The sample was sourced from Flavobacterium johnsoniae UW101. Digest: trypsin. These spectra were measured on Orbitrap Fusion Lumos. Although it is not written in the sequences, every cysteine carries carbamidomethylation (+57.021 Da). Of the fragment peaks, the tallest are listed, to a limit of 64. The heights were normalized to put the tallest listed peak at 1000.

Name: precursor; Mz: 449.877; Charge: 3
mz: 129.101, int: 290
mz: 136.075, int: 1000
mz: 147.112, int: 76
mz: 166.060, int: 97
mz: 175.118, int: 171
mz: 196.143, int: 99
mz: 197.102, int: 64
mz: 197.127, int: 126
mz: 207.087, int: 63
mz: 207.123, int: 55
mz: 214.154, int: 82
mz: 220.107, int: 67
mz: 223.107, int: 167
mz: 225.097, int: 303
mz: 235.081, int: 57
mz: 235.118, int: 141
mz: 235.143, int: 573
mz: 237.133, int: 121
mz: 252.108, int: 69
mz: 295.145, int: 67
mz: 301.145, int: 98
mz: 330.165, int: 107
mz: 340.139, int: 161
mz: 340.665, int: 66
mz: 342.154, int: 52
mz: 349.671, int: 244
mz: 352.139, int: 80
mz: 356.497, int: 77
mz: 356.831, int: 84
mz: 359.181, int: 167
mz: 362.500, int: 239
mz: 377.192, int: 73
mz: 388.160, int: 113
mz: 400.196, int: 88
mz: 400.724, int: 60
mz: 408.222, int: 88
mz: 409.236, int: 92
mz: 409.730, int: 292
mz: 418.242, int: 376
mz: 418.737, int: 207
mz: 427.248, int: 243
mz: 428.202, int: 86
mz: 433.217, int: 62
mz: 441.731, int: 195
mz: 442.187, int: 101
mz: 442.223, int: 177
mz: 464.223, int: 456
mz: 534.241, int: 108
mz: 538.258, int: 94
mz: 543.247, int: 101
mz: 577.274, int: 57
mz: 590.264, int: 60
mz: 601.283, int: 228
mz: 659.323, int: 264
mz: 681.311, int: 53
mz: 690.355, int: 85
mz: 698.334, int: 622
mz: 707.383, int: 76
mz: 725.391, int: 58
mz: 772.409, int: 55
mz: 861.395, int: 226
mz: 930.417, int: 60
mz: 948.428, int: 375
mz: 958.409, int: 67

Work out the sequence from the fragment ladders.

Charge 3+ and m/z 449.877 put the neutral mass of the precursor at 1346.609 Da.

y series from the C-terminal end, starting value H2O + H+ (19.018):
y1 175.118: +156.100 = R
y ion 377.192: +202.074 = a gap consistent with A + M, or D + S
y ion 464.223: +87.031 = S
y ion 601.283: +137.060 = H
y ion 698.334: +97.051 = P
y ion 861.395: +163.061 = Y
y ion 948.428: +87.033 = S
Mass difference, last y ion to MH+: 399.19 = a stretch of undetermined residues

That gives (399.19 Da)SYPHS(202.074 Da)R; these steps do not settle the rest.

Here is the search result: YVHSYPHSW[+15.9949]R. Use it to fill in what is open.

YVH weighs 399.191, for the gap of 399.19.
W[+15.9949] weighs 202.074, for the gap of 202.074.
Whole peptide: calculated 1346.616 Da, measured 1346.609.

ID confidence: 90%
Assigned peaks: immonium Y at 136.075, y1 at 175.118, int(HS-CO) at 197.102, int(HS-H2O) at 207.087, int(PH-CO) at 207.123, int(HS) at 225.097, int(PH) at 235.118, a2 at 235.143, int(VH) at 237.133, y4++ at 301.145, y5-H2O++ at 340.665, y5++ at 349.671, y2-H2O at 359.181, y8+++ at 362.500, y2 at 377.192, int(HSY) at 388.160, b3 at 400.196, y3 at 464.223, y8-H2O++ at 534.241, y8++ at 543.247, y4 at 601.283, y5-NH3 at 681.311, y5 at 698.334, y6 at 861.395, y7-H2O at 930.417, y7 at 948.428